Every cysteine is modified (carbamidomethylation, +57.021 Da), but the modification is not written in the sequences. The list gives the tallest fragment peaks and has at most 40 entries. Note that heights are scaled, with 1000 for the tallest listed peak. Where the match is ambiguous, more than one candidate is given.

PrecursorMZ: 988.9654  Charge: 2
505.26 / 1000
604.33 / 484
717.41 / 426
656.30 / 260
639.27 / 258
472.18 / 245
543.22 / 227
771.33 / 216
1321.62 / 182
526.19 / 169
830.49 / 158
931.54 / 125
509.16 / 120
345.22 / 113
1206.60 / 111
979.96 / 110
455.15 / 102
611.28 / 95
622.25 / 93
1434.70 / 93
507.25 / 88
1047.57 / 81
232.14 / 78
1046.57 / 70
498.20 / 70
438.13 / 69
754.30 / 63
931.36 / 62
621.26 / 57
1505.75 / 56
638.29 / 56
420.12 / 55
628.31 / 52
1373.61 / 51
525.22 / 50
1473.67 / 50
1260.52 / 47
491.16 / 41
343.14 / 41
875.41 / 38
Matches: unknown
Precursor neutral mass: 1975.916 Da

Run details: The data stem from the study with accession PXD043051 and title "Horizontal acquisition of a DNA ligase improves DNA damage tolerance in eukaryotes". The sample was sourced from Adineta vaga. Sample conditions: material: whole animal soluble protein extract. Protein cleavage by trypsin. The data come from timsTOF Pro.